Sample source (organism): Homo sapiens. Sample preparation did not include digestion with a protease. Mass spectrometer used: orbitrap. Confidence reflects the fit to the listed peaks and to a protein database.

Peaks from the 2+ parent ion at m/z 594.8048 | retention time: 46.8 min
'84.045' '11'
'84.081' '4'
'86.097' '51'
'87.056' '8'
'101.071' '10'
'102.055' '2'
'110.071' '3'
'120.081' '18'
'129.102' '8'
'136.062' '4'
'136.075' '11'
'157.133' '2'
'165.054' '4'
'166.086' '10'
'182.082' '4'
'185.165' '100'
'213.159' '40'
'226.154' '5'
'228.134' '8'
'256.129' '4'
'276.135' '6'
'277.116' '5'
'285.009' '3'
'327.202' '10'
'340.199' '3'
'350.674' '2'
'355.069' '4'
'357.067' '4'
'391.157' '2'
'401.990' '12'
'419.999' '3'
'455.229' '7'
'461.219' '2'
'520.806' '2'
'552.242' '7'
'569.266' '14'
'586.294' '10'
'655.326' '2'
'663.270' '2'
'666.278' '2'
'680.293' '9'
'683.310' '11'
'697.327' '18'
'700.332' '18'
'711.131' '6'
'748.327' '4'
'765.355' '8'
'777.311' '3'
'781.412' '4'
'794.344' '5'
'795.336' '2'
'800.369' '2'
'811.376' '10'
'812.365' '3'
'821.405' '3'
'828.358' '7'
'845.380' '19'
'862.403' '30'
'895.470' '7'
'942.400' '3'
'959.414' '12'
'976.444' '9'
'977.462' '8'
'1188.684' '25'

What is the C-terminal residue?
Phenylalanine (F).

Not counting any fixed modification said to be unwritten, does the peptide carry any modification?
Negative.

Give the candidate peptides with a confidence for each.
VINPKDNNQF
Confidence: near certain

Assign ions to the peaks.
immonium Q-NH3 84.05
immonium K-NH3 84.08
immonium L/I 86.10
immonium N 87.06
immonium Q 101.07
immonium F 120.08
y1+ 166.09
a2+ 185.17
b2+ 213.16
int PK 226.15
int IN 228.13
y2-H2O+ 276.14
y2-NH3+ 277.12
b3+ 327.20
int NPK 340.20
y3-NH3+ 391.16
int PKDNN 569.27
precursor-NH3++ 586.29
int PKDNNQ 697.33
y6-NH3+ 748.33
y6+ 765.36
b7+ 781.41
y7-NH3+ 845.38
y7+ 862.40
b8+ 895.47
y8-NH3+ 959.41
y8+ 976.44

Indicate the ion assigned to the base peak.
m/z 185.165 is assigned as a2+, that is, the first 2 residues (VI), charge 1+, minus CO.

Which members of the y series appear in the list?
y1, y6, y7 and y8.

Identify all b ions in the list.
b2, b3, b7 and b8.